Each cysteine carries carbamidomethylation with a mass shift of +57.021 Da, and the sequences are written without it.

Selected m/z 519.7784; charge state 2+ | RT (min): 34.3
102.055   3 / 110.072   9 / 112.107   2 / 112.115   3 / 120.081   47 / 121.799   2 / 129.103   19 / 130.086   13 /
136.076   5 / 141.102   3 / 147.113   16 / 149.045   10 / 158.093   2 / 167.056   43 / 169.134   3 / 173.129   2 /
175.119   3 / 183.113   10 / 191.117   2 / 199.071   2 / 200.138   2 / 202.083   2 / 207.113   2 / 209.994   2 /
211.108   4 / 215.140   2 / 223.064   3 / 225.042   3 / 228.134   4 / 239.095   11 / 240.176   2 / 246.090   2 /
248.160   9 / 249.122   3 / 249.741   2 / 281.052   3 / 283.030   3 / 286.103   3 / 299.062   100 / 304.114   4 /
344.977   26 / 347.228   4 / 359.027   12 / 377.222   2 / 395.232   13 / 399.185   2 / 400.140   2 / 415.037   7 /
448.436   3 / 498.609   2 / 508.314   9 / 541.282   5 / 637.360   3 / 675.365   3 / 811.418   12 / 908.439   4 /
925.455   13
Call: INSSELFTK
Confidence: near certain
Formula: C46H75N11O16; Monoisotopic mass: 1037.5393 Da; Precursor mass error: +2.8 ppm; Bonds covered: 7 of 8; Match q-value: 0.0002; Source protein: Polysaccharide deacetylase (TPE_0306, S5ZJS2); Precursor neutral mass: 1037.542 Da; Order not shown by the fragments: none
Ion assignments: 120.081 F immonium, 129.103 y1-H2O, 147.113 y1, 925.455 y8, 130.086 y1-NH3, 395.232 y3, 811.418 y7, 248.160 y2, 508.314 y4, 304.114 internal-SSE, 908.439 y8-NH3, 228.134 b2, 211.108 b2-NH3, 102.055 E immonium, 286.103 internal-SSE-H2O, 637.360 y5, 200.138 a2, 377.222 y3-H2O

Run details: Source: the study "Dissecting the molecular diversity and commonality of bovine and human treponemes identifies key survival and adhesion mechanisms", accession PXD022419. Recorded for this sample: organism: Treponema pedis; material: cell pellet. Digestion enzyme: trypsin. Data were collected on Q Exactive.